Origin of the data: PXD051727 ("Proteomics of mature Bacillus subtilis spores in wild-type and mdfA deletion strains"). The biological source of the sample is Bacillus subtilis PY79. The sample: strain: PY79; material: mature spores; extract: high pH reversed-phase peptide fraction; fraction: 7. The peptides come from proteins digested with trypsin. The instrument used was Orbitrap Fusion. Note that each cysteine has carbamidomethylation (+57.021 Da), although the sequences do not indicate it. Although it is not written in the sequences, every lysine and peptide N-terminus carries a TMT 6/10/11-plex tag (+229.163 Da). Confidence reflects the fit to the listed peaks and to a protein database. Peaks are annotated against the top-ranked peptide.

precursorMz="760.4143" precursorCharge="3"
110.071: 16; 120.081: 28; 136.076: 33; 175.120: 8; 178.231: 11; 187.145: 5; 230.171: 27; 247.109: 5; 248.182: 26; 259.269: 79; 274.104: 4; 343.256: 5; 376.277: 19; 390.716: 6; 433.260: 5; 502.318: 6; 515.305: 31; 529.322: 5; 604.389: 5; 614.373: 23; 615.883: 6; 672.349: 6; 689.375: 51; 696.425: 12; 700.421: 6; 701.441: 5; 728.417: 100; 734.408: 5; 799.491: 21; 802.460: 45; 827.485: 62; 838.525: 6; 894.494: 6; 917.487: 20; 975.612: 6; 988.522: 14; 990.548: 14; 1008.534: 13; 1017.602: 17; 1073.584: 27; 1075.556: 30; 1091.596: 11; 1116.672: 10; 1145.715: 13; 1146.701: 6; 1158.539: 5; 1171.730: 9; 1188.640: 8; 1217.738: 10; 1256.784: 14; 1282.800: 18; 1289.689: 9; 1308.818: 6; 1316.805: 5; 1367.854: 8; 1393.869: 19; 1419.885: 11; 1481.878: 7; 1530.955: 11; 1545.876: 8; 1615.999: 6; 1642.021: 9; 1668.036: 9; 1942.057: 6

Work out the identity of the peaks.
175.120 (y1) | 689.375 (y6) | 802.460 (y7) | 917.487 (y8) | 988.522 (y9) | 1075.556 (y10) | 1188.640 (y11) | 1289.689 (y12) | 343.256 (b1) | 515.305 (b3) | 614.373 (b4) | 728.417 (b5) | 827.485 (b6) | 990.548 (b7) | 1091.596 (b8) | 672.349 (y6-NH3) | 1073.584 (b8-H2O) | 700.421 (a5) | 799.491 (a6) | 274.104 (int. SAD) | 120.081 (imm F) | 136.076 (imm Y) | 230.171 (whole tag)

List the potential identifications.
LGDVNVYTISADLPFAQAR
Probability correct: 99%